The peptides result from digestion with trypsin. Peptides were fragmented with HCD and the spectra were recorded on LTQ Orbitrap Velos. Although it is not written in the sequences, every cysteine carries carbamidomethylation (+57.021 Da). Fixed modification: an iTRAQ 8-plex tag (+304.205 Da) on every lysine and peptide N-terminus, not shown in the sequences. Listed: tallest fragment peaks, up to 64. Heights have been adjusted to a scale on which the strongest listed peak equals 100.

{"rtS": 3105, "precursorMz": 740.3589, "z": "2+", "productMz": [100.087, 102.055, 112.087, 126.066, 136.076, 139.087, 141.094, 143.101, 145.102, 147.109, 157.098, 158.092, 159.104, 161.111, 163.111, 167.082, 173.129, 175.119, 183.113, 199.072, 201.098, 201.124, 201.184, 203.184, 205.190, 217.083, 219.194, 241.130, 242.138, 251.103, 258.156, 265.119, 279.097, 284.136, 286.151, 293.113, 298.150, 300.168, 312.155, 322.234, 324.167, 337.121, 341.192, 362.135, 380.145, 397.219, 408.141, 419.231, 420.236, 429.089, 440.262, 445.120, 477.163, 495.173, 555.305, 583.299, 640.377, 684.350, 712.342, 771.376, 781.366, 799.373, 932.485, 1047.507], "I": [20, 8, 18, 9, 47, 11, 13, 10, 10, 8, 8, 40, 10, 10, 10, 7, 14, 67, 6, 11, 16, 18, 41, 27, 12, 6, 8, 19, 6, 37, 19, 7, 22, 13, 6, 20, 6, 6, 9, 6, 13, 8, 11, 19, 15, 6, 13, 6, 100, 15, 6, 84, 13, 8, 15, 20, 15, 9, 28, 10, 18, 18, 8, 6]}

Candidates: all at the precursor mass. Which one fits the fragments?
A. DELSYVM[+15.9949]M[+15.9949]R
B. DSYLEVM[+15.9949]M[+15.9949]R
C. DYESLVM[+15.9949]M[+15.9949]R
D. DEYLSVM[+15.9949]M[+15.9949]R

DYESLVM[+15.9949]M[+15.9949]R (C). Matching the b and y ions to the spectrum gives 2 for A, 2 for B, 5 for C and 3 for D.

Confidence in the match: high
Fragment annotation:
ion	m/z
y1	175.119
b1	420.236
b2	583.299
b3	712.342
b4	799.373
y1-17	158.092
y2-64	258.156
b4-18	781.366
a2	555.305
a3	684.350
a4	771.376
int YES-18	362.135
int YES	380.145
immonium E	102.055
immonium R-17	112.087
immonium Y	136.076